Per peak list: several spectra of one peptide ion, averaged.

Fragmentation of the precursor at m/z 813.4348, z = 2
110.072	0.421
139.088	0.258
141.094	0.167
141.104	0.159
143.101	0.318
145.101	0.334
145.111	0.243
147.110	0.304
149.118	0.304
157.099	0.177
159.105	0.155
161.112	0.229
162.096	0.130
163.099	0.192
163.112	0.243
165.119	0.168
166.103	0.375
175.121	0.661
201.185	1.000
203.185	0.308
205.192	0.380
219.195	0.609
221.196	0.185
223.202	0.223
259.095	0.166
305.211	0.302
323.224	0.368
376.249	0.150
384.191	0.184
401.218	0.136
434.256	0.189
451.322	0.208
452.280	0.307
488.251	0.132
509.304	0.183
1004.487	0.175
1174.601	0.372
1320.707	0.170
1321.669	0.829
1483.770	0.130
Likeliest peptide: (+304.21)-FGLSC(+57.02)GLVSPER
Chance of being right: 99%
Mods: an iTRAQ 8-plex tag on the N-terminus and carbamidomethylation on C5 | Chemical formula: C64[13C]7H116N19[15N]O21S | Calculated monoisotopic mass: 1624.8550 Da | Share of listed intensity explained: 21% | Bond coverage: 6 of 11 | Protein's organism: Escherichia coli | Order not shown by the fragments: S4-V8, P10-E11
Assignments: [(175.121, "y1"), (305.211, "intact tag"), (384.191, "y3-NH3"), (401.218, "y3"), (452.280, "b1"), (488.251, "y4"), (509.304, "b2"), (1004.487, "y9"), (1174.601, "y11")]

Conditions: Organism of origin: Escherichia coli. Fragmentation type: HCD.